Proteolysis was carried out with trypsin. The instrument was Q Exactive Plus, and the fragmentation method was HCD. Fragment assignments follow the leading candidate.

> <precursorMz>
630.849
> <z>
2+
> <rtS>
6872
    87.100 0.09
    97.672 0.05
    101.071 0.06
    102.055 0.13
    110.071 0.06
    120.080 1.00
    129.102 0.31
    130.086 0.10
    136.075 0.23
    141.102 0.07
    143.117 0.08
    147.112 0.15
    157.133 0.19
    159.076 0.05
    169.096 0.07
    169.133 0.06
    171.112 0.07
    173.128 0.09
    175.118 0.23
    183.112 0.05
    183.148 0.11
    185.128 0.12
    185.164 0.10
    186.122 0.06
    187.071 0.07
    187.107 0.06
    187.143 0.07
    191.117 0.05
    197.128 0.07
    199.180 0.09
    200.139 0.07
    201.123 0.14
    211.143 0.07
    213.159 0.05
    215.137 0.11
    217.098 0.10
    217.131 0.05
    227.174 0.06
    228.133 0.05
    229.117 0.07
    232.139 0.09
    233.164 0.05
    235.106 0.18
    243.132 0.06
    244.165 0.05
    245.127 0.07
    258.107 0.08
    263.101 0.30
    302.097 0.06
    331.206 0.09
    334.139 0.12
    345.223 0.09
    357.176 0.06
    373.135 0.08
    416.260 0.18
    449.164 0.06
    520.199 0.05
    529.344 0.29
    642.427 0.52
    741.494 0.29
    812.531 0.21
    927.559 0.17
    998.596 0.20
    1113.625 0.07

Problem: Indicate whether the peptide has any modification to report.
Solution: No reportable modification.

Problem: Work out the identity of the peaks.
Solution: 120.080 -> F immonium, 143.117 -> AV-28 internal, 157.133 -> LA-28 internal, 159.076 -> DA-28 internal, 171.112 -> AV internal, 175.118 -> y(1), 185.128 -> LA internal, 185.164 -> VL-28 internal, 187.071 -> DA internal, 199.180 -> LL-28 internal, 213.159 -> VL internal, 227.174 -> LL internal, 232.139 -> y(2), 235.106 -> a(2), 258.107 -> ADA internal, 263.101 -> b(2), 302.097 -> DAD internal, 334.139 -> b(3), 345.223 -> y(3), 357.176 -> ADAV internal, 373.135 -> DADA internal, 416.260 -> y(4), 449.164 -> b(4), 520.199 -> b(5), 529.344 -> y(5), 642.427 -> y(6), 741.494 -> y(7), 812.531 -> y(8), 927.559 -> y(9), 998.596 -> y(10), 1113.625 -> y(11)

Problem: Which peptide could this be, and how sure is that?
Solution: FDADAVLLAIGR
Est. probability: 99%

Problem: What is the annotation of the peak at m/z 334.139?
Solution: mz=334.139; ion=b(3); description=the first 3 residues (FDA), charge 1+

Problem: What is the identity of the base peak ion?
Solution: Peak m/z 120.080 -> F immonium: the immonium ion of phenylalanine.

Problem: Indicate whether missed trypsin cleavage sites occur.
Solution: It has none.

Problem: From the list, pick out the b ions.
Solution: b2, b3, b4 and b5.